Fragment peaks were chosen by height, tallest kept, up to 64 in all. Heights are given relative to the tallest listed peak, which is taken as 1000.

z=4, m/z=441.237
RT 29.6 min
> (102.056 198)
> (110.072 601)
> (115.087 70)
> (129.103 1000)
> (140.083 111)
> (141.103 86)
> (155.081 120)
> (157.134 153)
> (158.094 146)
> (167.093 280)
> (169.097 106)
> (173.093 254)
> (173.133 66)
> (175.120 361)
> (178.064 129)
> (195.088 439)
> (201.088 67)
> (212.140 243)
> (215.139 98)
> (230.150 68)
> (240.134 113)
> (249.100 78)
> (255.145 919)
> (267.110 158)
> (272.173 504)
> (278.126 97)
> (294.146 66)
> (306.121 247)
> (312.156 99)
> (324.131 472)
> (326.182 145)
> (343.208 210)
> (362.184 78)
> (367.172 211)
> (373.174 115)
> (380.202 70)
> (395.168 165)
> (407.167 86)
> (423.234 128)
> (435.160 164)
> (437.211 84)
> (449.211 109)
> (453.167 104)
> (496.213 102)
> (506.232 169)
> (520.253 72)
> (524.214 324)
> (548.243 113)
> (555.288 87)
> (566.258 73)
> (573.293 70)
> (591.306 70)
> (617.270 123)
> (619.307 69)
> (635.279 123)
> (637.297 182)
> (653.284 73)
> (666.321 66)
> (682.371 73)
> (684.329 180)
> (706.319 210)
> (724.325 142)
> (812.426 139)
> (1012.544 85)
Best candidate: IAEGHELSIKEDPAPR
How sure: 90%
Modified residues: none; Molecular formula: C76H124N22O26; Share of listed intensity explained: 45%; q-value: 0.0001; Source protein: Biotin-dependent acyl-coenzyme A carboxylase alpha3 subunit (Cgl0700, Q79VI2); Species: Corynebacterium glutamicum; Neutral mass: 1760.919 Da; Order not fixed by the main ion series: I1-E6, S8-I9, D12-P13
What each peak is:
> (102.056 198) <imm E>
> (110.072 601) <imm H>
> (115.087 70) <?>
> (129.103 1000) <?>
> (140.083 111) <?>
> (141.103 86) <?>
> (155.081 120) <?>
> (157.134 153) <a2>
> (158.094 146) <y1-NH3>
> (167.093 280) <?>
> (169.097 106) <?>
> (173.093 254) <?>
> (173.133 66) <?>
> (175.120 361) <y1>
> (178.064 129) <?>
> (195.088 439) <?>
> (201.088 67) <?>
> (212.140 243) <?>
> (215.139 98) <?>
> (230.150 68) <?>
> (240.134 113) <?>
> (249.100 78) <?>
> (255.145 919) <y2-NH3>
> (267.110 158) <?>
> (272.173 504) <y2>
> (278.126 97) <?>
> (294.146 66) <?>
> (306.121 247) <int(EGH-H2O)>
> (312.156 99) <?>
> (324.131 472) <int(EGH)>
> (326.182 145) <y3-NH3>
> (343.208 210) <y3>
> (362.184 78) <?>
> (367.172 211) <?>
> (373.174 115) <int(KED)>
> (380.202 70) <?>
> (395.168 165) <int(AEGH)>
> (407.167 86) <?>
> (423.234 128) <y4-NH3>
> (435.160 164) <?>
> (437.211 84) <int(GHEL)>
> (449.211 109) <?>
> (453.167 104) <?>
> (496.213 102) <?>
> (506.232 169) <?>
> (520.253 72) <?>
> (524.214 324) <?>
> (548.243 113) <?>
> (555.288 87) <y5>
> (566.258 73) <?>
> (573.293 70) <?>
> (591.306 70) <?>
> (617.270 123) <?>
> (619.307 69) <?>
> (635.279 123) <?>
> (637.297 182) <b6>
> (653.284 73) <?>
> (666.321 66) <y6-H2O>
> (682.371 73) <?>
> (684.329 180) <y6>
> (706.319 210) <?>
> (724.325 142) <?>
> (812.426 139) <y7>
> (1012.544 85) <y9>

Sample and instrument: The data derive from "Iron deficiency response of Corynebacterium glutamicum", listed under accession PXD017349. Derived from Corynebacterium glutamicum ATCC 13032. Cells disrupted by bead beating; soluble proteins digested in solution with trypsin; ultrafiltered through a 10 kDa filter; nanoLC-MS/MS shotgun (DDA) and SWATH-MS on a TripleTOF 6600. Sample conditions: strain: ATCC 13032; genotype: wild type; material: cells; medium: glucose minimal medium; time: late exponential phase; treatment: regular iron; dose: 36 µM iron. Protein cleavage by trypsin. These spectra were measured on TripleTOF 6600.